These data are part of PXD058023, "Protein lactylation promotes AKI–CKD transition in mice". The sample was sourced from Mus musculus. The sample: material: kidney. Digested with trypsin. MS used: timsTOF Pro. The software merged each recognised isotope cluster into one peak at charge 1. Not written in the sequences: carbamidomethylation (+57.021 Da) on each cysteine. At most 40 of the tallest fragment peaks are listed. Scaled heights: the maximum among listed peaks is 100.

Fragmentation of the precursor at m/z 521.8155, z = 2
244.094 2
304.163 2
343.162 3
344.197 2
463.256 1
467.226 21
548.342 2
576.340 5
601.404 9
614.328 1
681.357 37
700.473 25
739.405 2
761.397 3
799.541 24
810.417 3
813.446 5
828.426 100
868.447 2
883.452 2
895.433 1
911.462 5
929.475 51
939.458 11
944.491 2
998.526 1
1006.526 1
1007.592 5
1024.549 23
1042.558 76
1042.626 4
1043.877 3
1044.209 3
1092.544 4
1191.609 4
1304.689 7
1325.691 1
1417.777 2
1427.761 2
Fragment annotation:
ion	m/z
y4	601.404
y5 +V	700.473
y6 +V	799.541
b2 +DQ	244.094
b3 +V	343.162
prec	1042.626
First choice: DQVVK[+86.0368]VLR
Confidence: very low
Precursor neutral mass: 1041.616 Da